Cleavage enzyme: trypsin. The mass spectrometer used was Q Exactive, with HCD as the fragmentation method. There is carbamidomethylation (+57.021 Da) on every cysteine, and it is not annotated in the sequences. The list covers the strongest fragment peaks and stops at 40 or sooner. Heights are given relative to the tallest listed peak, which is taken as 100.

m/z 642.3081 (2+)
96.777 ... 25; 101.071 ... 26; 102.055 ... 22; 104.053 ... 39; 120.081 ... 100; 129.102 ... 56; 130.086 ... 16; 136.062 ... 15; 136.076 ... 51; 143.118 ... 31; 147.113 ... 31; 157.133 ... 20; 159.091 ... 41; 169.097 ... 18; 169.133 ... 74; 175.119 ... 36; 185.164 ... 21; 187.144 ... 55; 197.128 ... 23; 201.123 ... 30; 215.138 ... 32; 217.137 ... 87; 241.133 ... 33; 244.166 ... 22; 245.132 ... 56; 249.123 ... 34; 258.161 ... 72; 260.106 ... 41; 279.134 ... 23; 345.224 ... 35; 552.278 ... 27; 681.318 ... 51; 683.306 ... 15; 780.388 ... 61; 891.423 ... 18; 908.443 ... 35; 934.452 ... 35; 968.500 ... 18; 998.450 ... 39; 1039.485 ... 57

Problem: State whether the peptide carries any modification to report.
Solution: Negative.

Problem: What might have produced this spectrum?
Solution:
* LMMQVESGNFK - secure

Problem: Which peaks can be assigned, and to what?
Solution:
101.071	immonium Q
102.055	immonium E
104.053	immonium M
120.081	immonium F
129.102	y1-18
130.086	y1-17
147.113	y1
217.137	a2
245.132	b2
552.278	y5
681.318	y6
780.388	y7
891.423	y8-17
908.443	y8
1039.485	y9

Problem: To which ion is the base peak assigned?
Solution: m/z 120.081 is due to immonium F, that is, the immonium ion of phenylalanine.

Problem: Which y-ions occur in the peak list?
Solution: y1, y5, y6, y7, y8 and y9.

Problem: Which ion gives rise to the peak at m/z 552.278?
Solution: The peak at m/z 552.278 comes from y5, that is, the last 5 residues (SGNFK), charge 1+.

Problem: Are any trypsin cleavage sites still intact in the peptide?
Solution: None were missed.